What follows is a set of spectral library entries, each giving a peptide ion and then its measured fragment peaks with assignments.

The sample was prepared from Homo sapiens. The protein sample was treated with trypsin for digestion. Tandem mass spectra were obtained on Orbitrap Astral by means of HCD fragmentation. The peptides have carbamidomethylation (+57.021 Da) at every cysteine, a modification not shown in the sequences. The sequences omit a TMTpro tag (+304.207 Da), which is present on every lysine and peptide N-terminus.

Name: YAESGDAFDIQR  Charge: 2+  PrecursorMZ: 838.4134
110.071	140	?
155.082	86	?
156.114	84	?
175.118	999	y1
224.142	86	?
230.170	419	?
233.186	95	?
234.185	103	?
235.106	99	?
245.088	79	?
246.143	101	?
286.151	186	y2-NH3
305.215	125	intact tag
322.200	93	?
326.999	120	?
331.123	105	?
381.150	107	?
406.334	115	?
416.261	794	y3
420.242	150	?
425.224	84	?
440.280	107	a1
442.727	246	?
461.161	131	?
468.281	137	b1
485.151	82	?
512.271	163	?
519.255	99	?
529.273	81	?
531.293	154	y4
539.320	157	b2
542.237	202	?
561.285	177	?
630.267	81	?
704.250	94	?
749.400	655	y6
755.386	160	b4
812.424	90	b5
830.418	102	?
836.363	88	?
861.464	87	?
900.938	161	?
906.406	91	?
928.440	162	?
932.058	95	?
991.441	211	y9-NH3
1009.472	145	?
1105.422	91	?
1208.593	126	?
1245.606	77	?
1261.579	346	?
1276.001	223	?
1451.724	88	?
1461.644	105	?
1470.760	92	?
1510.775	300	?
1515.707	271	?
1516.687	92	?
1517.706	99	?
1519.699	353	?
1544.684	89	?
1616.334	81	?
1639.303	136	?
1755.771	128	?
Confidence in the match: very strong, 99%

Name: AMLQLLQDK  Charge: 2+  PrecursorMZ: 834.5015
110.071	379	?
120.081	135	?
159.091	401	?
175.156	174	?
230.171	180	?
233.181	358	?
305.215	251	intact tag
323.224	315	?
376.250	895	b1
388.290	267	?
418.296	205	?
441.213	149	?
451.320	999	y1
490.776	144	?
507.292	675	b2
566.347	355	y2
620.378	519	b3
677.416	154	?
679.987	173	?
694.408	210	y3
700.786	259	?
711.977	161	?
748.430	923	b4
802.651	140	?
804.247	203	?
807.494	549	y4
818.802	151	?
821.849	267	?
823.657	252	?
826.511	137	?
827.994	234	?
829.092	216	?
829.421	145	?
837.458	146	?
843.791	131	?
861.514	466	b5
888.829	156	?
913.489	130	?
920.568	203	y5
943.840	234	?
952.832	149	?
962.292	142	?
962.411	145	?
970.895	186	?
974.604	447	b6
1027.013	161	?
1048.630	220	y6
1053.034	126	?
1060.559	200	?
1076.210	168	?
1079.575	310	?
1119.969	253	?
1121.174	159	?
1123.772	182	?
1131.375	245	?
1163.511	203	?
1205.666	254	?
1292.755	249	y8
1329.015	135	?
1342.027	171	?
1408.717	190	?
1506.869	128	?
1511.876	153	?
1631.333	176	?
Confidence in the match: very strong, 99%

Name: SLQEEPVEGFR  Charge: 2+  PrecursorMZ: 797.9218
112.086	99	Imm-R-NH3
120.081	331	Imm-F
169.134	116	?
173.092	103	?
175.119	463	y1
177.102	125	?
197.127	187	?
199.071	88	?
242.114	100	?
244.097	169	?
245.127	144	?
305.213	89	intact tag
346.170	100	?
374.236	139	?
379.209	999	y3
381.720	197	?
387.284	105	?
392.250	367	b1
399.197	164	?
407.201	96	?
436.227	160	?
451.323	184	?
453.208	92	?
482.204	94	?
491.225	106	y4-NH3
492.282	125	?
501.174	98	?
502.252	231	?
505.333	262	b2
517.261	151	?
527.197	102	?
532.255	130	?
561.296	161	?
614.319	110	?
633.388	304	b3
672.397	97	?
687.344	91	y6-NH3
704.370	386	y6
706.335	402	?
714.318	160	?
737.837	161	?
796.086	90	?
833.419	448	y7
833.467	138	?
863.480	223	a5
891.484	260	b5
929.737	529	?
937.416	156	?
963.456	138	?
975.489	115	?
1035.624	176	?
1173.127	133	?
1203.597	490	y10
1213.472	118	?
1258.647	89	?
1402.706	107	b10-H2O
1416.670	209	?
1422.698	87	?
1433.710	336	?
1434.690	239	?
1435.703	634	?
1437.714	338	?
1439.719	760	?
1466.721	139	?
Confidence in the match: very strong, 99%

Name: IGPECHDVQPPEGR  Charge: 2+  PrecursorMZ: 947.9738
175.119	292	y1
232.140	427	y2
234.167	105	?
304.228	160	?
305.213	448	intact tag
306.146	124	?
390.304	587	a1
399.192	251	?
418.298	393	b1
434.254	130	?
441.207	97	y4-NH3
444.152	100	int GPEC
451.323	437	?
458.237	208	y4
475.321	231	b2
491.284	131	?
493.250	124	?
494.263	215	?
514.259	122	?
538.259	172	y5-NH3
555.286	972	y5
592.334	162	?
625.328	187	?
639.220	202	int PECHD
661.822	169	b9-H2O 2+
676.363	152	?
705.389	121	?
719.056	319	?
782.419	555	y7
792.401	109	?
795.314	104	?
861.447	119	b5
863.482	224	?
897.438	227	y8
923.369	170	?
930.941	136	?
964.524	404	?
1014.496	140	?
1029.481	111	?
1034.499	126	y9
1038.251	119	?
1093.601	100	?
1095.508	143	b7-H2O
1113.561	131	?
1137.042	97	?
1162.495	163	?
1180.517	146	?
1194.543	391	y10
1212.600	120	b8
1229.623	310	?
1259.575	114	?
1420.635	216	y12
1460.616	98	y13-NH3
1477.647	999	y13
1553.759	152	?
1584.708	182	?
1590.734	292	?
1662.802	169	?
1716.798	199	?
1717.780	241	?
1723.781	245	?
1733.807	536	?
1736.843	226	?
1737.804	271	?
Confidence in the match: very strong, 99%